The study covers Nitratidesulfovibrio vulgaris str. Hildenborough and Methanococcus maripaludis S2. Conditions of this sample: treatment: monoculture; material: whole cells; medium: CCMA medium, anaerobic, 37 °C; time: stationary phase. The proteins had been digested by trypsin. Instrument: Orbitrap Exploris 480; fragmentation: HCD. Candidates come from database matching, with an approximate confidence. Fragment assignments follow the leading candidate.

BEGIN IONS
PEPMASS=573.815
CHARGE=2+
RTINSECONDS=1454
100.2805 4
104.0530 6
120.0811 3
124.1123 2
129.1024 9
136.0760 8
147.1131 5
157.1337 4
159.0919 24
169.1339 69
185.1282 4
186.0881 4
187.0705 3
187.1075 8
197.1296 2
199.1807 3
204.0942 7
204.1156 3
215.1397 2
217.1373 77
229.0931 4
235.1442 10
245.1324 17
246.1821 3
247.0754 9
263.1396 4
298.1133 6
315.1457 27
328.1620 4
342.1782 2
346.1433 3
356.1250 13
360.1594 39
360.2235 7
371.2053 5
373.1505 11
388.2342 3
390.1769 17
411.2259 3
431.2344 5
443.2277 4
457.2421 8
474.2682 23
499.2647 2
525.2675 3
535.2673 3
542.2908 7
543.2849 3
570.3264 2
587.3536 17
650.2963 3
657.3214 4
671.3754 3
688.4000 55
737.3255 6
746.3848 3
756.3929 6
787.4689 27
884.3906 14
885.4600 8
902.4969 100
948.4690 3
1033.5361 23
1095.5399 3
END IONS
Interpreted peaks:
104.0530 imm. M
129.1024 y1-H2O
147.1131 y1
197.1296 internal TI-H2O
215.1397 internal TI
217.1373 a2
229.0931 internal NN
245.1324 b2
246.1821 y2
247.0754 internal MD
328.1620 internal NNV
342.1782 internal INN
346.1433 internal MDV
360.1594 b3
360.2235 y3
443.2277 internal TINN
457.2421 y4-NH3
474.2682 y4
570.3264 y5-NH3
587.3536 y5
671.3754 y6-NH3
688.4000 y6
787.4689 y7
902.4969 y8
1033.5361 y9
Plausible peptides: {"LMDVTINNVK": "99%"}
Modified residues: none; Elemental formula: C49H87N13O16S; Calculated monoisotopic mass: 1145.6114 Da; Intensity explained: 59%; Backbone bonds with an ion: 9 of 9; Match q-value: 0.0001; Protein's organism: Methanococcus maripaludis; Measured neutral mass: 1145.615 Da; Residues whose order the peaks leave open: none